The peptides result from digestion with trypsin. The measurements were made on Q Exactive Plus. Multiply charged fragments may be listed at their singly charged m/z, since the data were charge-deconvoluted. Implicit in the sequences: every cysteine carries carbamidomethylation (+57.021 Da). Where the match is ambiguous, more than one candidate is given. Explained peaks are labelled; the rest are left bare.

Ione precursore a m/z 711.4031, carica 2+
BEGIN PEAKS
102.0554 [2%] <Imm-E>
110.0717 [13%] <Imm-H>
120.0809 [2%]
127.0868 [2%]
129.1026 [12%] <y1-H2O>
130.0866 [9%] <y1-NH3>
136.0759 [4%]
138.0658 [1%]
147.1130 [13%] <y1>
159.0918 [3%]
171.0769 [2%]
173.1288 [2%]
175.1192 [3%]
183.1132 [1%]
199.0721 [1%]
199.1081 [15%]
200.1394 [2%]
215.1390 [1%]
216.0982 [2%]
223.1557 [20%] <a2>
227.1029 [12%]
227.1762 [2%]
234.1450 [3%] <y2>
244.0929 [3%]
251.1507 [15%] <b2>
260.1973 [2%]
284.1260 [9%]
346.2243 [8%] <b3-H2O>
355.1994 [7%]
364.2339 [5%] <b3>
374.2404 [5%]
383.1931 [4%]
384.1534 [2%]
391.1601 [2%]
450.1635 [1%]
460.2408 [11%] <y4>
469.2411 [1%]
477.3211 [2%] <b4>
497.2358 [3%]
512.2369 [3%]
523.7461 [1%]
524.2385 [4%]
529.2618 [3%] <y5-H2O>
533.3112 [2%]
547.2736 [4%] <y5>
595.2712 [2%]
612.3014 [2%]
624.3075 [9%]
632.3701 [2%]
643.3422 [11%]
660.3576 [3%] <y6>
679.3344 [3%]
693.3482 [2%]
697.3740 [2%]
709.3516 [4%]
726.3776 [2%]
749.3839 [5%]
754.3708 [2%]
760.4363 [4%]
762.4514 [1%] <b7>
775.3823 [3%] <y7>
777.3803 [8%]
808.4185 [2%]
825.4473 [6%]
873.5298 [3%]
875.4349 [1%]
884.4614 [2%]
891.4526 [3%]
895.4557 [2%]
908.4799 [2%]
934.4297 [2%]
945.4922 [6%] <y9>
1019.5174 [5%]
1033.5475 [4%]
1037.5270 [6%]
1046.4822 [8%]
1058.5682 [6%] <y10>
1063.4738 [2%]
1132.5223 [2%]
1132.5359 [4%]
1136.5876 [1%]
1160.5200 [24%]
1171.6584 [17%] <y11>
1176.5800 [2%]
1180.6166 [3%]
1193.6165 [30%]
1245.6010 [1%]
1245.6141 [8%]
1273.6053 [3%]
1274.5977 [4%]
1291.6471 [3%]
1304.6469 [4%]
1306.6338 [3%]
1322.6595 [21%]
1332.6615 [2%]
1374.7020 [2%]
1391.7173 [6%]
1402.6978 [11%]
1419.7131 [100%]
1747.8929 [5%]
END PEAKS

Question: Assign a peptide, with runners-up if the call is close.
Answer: HILIAVDLSPESK
Assignment confidence: 99%

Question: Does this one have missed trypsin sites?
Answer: None were missed.

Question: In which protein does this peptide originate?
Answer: Universal stress protein (uspA, A0A094XUP2), residues 5 to 17.